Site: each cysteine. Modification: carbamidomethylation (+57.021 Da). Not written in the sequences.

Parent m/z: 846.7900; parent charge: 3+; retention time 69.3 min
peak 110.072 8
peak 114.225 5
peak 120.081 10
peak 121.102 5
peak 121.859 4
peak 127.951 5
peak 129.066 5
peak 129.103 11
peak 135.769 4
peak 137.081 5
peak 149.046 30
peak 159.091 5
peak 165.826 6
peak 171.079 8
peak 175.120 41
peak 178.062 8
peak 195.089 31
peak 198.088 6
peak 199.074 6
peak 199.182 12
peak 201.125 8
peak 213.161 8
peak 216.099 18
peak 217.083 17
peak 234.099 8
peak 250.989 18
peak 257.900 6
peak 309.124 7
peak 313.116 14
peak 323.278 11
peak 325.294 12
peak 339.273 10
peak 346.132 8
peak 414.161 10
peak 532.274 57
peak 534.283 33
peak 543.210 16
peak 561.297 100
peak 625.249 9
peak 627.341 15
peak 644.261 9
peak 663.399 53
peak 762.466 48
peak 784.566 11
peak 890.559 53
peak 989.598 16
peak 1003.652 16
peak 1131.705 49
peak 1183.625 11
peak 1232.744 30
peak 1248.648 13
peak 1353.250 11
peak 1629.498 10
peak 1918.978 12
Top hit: TDNTEVLLSADFTGAIKVFVNKR, probability 90%
Molecular formula: C113H184N30O36; Calculated mass: 2537.3490 Da; Mass error: -0.3 ppm; Share of listed intensity explained: 38%; Order not fixed by the main ion series: T1-D2, N3-F12, G14-A15, F19-K22
Identified fragments:
mz,ion
120.081,immonium F
175.120,y1
199.074,b2-H2O
217.083,b2
313.116,b3-H2O
414.161,b4-H2O
543.210,b5-H2O
663.399,y5
762.466,y6
890.559,y7
1003.652,y8
1131.705,y10
1232.744,y11

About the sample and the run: Species: Homo sapiens. The protein sample was treated with trypsin for digestion. Fragmentation method: HCD.